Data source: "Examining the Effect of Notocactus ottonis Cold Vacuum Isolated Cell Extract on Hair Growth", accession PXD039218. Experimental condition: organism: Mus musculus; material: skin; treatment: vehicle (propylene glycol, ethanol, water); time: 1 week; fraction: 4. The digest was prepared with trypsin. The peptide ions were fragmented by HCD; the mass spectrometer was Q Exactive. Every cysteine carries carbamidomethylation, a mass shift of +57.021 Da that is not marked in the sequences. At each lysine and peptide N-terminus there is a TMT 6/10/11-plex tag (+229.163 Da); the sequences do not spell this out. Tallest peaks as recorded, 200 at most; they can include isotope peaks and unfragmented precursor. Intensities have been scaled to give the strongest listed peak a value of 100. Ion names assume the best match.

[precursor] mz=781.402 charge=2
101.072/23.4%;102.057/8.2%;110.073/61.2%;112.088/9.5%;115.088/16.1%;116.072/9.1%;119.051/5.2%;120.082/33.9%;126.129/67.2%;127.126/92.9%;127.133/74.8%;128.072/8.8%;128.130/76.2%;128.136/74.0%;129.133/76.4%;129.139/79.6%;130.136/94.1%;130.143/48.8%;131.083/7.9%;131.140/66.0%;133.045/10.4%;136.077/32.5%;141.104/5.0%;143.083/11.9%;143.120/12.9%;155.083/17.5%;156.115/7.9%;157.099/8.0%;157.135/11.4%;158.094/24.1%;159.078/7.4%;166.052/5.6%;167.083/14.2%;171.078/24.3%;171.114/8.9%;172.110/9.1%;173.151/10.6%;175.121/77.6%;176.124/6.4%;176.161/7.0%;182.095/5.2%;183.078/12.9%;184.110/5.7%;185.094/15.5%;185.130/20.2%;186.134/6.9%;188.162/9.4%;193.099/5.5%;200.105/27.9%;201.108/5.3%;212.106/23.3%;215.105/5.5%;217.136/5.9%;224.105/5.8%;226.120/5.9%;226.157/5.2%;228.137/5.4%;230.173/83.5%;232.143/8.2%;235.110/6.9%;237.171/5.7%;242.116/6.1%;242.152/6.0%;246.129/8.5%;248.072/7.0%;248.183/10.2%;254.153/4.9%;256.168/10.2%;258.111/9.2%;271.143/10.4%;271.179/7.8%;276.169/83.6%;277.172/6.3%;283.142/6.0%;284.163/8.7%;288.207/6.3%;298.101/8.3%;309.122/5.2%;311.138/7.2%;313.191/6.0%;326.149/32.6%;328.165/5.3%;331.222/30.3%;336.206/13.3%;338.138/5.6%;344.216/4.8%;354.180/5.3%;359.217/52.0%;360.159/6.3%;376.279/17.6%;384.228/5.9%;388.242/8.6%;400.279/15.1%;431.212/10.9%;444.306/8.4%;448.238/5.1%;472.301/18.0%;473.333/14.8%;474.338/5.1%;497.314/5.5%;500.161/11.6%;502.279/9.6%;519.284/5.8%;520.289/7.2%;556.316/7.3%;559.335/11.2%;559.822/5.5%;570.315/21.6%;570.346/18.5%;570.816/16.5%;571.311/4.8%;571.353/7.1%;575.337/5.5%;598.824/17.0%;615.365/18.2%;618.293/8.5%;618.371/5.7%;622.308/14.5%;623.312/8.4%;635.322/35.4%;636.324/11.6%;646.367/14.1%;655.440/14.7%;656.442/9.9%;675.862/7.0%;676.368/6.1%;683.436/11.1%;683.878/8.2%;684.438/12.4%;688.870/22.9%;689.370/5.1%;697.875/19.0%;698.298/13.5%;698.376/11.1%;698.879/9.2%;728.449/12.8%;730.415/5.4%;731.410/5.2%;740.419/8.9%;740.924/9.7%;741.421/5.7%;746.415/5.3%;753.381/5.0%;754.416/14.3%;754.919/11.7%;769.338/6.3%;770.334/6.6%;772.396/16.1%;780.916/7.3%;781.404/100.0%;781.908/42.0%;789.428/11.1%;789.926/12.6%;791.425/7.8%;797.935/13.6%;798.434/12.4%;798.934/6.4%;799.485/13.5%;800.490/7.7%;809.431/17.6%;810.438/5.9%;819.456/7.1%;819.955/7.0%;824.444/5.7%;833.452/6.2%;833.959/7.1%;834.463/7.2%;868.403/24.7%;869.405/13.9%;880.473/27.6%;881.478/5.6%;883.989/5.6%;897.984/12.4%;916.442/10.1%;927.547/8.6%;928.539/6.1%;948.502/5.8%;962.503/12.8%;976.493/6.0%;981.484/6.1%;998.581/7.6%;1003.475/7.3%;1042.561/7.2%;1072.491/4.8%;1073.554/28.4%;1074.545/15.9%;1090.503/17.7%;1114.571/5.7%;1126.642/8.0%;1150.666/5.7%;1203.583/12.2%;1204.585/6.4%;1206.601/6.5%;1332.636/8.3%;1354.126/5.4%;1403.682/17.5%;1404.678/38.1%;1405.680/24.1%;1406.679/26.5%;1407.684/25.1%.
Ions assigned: prec++ = 781.404, reporter ion = 130.136, reporter ion = 127.126, intact tag = 230.173, reporter ion = 129.139, y(1) = 175.121, reporter ion = 129.133, reporter ion = 128.130, reporter ion = 127.133, reporter ion = 128.136, reporter ion = 126.129, reporter ion = 131.140, b(1) = 359.217, reporter ion = 130.143, prec++ M+1 = 781.908, immonium F = 120.082, immonium Y = 136.077, a(1) = 331.222, b(6) = 880.473, y(1)-NH3 = 158.094, b(2) = 472.301, y(9) = 1090.503, b(5) = 809.431, prec-H2O++ = 772.396, b(4) = 646.367, y(10) = 1203.583, b(3) = 559.335, y(3)-NH3 = 431.212, immonium C(cam) = 133.045, y(7) = 916.442, immonium R-NH3 = 112.088, a(2) = 444.306, immonium E = 102.057, y(2)-NH3 = 271.179, b(5)-H2O = 791.425, y(8) = 1003.475, y(10) M+1 = 1204.585, y(1) M+1 = 176.124, y(2) = 288.207, b(5) M+1 = 810.438, b(8) = 1114.571, a(4) = 618.371, b(6) M+1 = 881.478, SSY internal = 338.138, y(3) = 448.238, y(6) = 753.381, y(9)-H2O = 1072.491
Peptide call: EISSYAFSCIR (prob. 90%)
PTMs: only the fixed ones | Formula: C66[13C]4H109N16[15N]O21S | Share of listed intensity explained: 46% | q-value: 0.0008 | Protein match: Extracellular matrix protein 2 (Ecm2, Q5FW85) | Position in protein: 647-657 | Measured neutral mass: 1560.789 Da | Order not shown by the fragments: F7-S8